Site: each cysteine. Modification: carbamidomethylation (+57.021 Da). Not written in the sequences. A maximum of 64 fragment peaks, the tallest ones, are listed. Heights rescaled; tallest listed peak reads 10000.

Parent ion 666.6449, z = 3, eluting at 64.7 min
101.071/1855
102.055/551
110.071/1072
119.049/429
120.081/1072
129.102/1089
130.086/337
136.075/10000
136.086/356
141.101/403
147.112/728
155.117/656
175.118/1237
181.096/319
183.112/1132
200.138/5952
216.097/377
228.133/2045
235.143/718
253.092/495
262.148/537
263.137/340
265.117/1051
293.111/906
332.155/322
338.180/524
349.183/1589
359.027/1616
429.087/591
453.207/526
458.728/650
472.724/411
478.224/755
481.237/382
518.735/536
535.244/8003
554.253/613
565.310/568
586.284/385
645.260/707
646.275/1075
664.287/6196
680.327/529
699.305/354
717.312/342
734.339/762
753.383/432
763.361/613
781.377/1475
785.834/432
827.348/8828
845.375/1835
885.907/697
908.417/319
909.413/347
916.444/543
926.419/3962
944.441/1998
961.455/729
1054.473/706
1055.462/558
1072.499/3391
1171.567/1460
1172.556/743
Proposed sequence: NISLHDTYQVYEGESSR - 0.99
PTMs: none
Chemical formula: C85H128N24O32
Monoisotopic mass: 1996.9126 Da
Precursor mass error: +0.1 ppm
Matched intensity: 82%
Bond coverage: 14 of 16
Taxon: Marchantia polymorpha
Labelled peaks:
ion	m/z
imm(Q)	101.07
imm(E)	102.06
imm(H)	110.07
imm(Y)	136.08
y1	175.12
a2	200.14
b2	228.13
int(VY-CO)	235.14
int(HD)	253.09
y2	262.15
int(VY)	263.14
int(TY)	265.12
int(YE)	293.11
y3-NH3	332.16
int(SLH)	338.18
y3	349.18
int(SLHD)	453.21
b8²⁺	472.72
y4	478.22
y9-H2O²⁺	518.74
y5	535.24
b5	565.31
b10²⁺	586.28
y6-H2O	646.28
y6	664.29
b6	680.33
y12²⁺	717.31
a7	753.38
b7-H2O	763.36
b7	781.38
y13²⁺	785.83
y7	827.35
y15²⁺	885.91
y8-H2O	908.42
y8-H2O 13C	909.41
a8	916.44
y8	926.42
b8	944.44
y9	1054.47
b9-NH3	1055.46
b9	1072.50
b10	1171.57

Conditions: Derived from Marchantia polymorpha. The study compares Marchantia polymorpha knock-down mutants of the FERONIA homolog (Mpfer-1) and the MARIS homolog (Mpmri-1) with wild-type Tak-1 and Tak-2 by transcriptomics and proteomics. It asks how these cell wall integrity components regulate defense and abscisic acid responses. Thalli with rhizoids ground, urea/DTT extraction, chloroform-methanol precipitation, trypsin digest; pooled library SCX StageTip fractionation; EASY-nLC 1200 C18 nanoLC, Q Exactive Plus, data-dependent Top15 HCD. Sample details: run type: fraction series; material: thallus with rhizoids; pooled conditions: Tak-1, Tak-2, Mpfer-1, Mpmri-1; extract: strong cation exchange fractionation; fraction: SCX fraction 8. Peptides were generated by digestion with trypsin. Which instrument and fragmentation? Q Exactive Plus and HCD.